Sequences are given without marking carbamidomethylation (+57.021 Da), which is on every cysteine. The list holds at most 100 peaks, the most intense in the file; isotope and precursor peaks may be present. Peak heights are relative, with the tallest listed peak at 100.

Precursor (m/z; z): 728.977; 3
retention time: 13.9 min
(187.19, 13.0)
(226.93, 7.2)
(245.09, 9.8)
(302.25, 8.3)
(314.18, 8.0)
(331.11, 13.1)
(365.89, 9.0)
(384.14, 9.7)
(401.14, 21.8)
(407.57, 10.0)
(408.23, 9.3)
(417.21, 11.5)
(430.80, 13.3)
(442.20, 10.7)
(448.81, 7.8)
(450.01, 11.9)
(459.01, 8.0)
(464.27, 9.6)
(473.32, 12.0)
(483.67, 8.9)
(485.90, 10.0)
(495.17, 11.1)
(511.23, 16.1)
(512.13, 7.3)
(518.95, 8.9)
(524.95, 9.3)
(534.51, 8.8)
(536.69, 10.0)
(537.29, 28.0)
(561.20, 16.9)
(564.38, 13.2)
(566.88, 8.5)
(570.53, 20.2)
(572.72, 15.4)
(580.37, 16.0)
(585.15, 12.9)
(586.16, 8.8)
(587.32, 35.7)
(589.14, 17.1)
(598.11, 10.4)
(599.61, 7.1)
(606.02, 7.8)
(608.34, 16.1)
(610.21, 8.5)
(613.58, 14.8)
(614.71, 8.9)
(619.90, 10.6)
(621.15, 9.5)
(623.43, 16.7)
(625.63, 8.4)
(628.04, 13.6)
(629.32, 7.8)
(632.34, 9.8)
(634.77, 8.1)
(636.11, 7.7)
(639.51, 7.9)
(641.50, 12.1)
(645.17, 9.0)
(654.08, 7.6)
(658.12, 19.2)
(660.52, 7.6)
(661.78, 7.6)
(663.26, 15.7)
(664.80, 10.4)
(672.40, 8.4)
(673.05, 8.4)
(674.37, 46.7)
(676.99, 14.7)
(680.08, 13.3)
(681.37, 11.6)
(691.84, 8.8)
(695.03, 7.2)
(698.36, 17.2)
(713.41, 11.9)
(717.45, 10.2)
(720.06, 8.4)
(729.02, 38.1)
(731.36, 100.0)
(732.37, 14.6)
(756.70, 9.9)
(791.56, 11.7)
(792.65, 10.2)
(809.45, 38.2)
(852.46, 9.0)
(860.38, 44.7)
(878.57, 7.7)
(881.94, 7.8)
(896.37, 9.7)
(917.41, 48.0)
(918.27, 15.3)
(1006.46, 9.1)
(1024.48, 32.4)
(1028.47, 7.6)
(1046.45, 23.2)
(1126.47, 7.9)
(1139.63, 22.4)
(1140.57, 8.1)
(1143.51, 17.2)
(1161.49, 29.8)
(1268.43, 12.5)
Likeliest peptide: K[Label:13C(6)15N(2)]GDVEGSQSQDEGEGSGESER[Label:13C(6)15N(4)] (confidence 0.99)
Calculated monoisotopic mass: 2183.9170 Da
Intensity explained: 43%
Bond coverage: 14 of 20
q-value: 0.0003
Source protein: Structural maintenance of chromosomes protein 3 (SMC3, Q9UQE7)
Position in protein: 1059-1079
Taxon: Homo sapiens
Measured neutral mass: 2183.909 Da
Order not shown by the fragments: K1-V4, G6-S7, G17-E18, E20-R21
Fragment annotation:
314.18,y2
401.14,y3
408.23,b4
448.81,b9 2+
537.29,b5
570.53,b11 2+
587.32,y5
634.77,b12 2+
663.26,b13 2+ or b7-H2O
674.37,y6
681.37,b7
731.36,y7
732.37,y7 isotope
809.45,b8
860.38,y8
878.57,b9-H2O
896.37,b9
917.41,y9
918.27,y9 isotope
1006.46,b10-H2O
1024.48,b10
1028.47,y10-H2O
1046.45,y10
1139.63,b11
1140.57,b11 isotope
1161.49,y11

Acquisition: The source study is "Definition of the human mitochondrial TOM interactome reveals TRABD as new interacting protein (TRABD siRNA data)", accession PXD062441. This sample is of Homo sapiens origin. The sample: strain: HEK293 Flp-In T-REx; material: whole cell lysate; medium: SILAC DMEM high glucose with 10% dialyzed FBS; time: 72 h after siRNA transfection; silac mix: TRABD siRNA versus non-targeting siRNA. The proteins underwent trypsin digestion. Run on Orbitrap Ascend, fragmented with HCD. The fragment scans are low resolution (about ±0.5 m/z).